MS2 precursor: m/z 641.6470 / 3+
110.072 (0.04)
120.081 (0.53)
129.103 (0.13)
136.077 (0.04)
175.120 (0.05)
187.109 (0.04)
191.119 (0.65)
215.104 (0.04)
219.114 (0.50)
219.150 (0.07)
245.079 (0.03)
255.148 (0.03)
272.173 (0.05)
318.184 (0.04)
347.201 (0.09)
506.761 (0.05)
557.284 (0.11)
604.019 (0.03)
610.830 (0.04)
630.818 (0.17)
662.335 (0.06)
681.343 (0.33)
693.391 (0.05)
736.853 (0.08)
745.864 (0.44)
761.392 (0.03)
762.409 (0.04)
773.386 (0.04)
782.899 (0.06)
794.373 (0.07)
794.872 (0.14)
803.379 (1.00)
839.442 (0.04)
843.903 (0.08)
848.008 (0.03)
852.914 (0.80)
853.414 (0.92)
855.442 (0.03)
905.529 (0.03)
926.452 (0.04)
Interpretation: AFVDETFTGFDRGAHPR, probability 0.99
PTMs: none | Chemical formula: C86H123N25O26 | Mass error: +6.3 ppm | Intensity explained: 91% | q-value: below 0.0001 | Protein: 2,3-bisphosphoglycerate-independent phosphoglycerate mutase (gpmI, A0A8S0X310) | Protein's organism: Acididesulfobacillus acetoxydans | Precursor neutral mass: 1921.919 Da | Order not fixed by the main ion series: G9-D11, R12-H15
What each peak is: 803.379 [y14(2+)] | 853.414 [y15(2+) M+1] | 852.914 [y15(2+)] | 191.119 [a2] | 120.081 [F immonium] | 219.114 [b2] | 745.864 [y13(2+)] | 681.343 [y12(2+)] | 630.818 [y11(2+)] | 794.872 [y14-17(2+)] | 557.284 [y10(2+)] | 347.201 [y6(2+)] | 843.903 [y15-18(2+)] | 736.853 [y13-18(2+)] | 794.373 [y14-18(2+)] | 272.173 [y2] | 175.120 [y1] | 693.391 [y6] | 506.761 [y9(2+)] | 215.104 [internal VD] | 110.072 [H immonium] | 926.452 [y16(2+)] | 318.184 [b3] | 187.109 [internal VD-28] | 255.148 [y2-17] | 245.079 [internal DE]

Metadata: Origin (species): Acididesulfobacillus acetoxydans. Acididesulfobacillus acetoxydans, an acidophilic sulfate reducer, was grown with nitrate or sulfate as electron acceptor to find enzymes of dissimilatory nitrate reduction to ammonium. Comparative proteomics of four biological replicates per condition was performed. Sample details: strain: DSM 29876; material: cells; medium: anoxic basal medium with glycerol and yeast extract; time: mid-exponential phase; treatment: sulfate as electron acceptor (20 mM sulfate). The digest was prepared with trypsin. These are HCD spectra acquired on Orbitrap Exploris 480.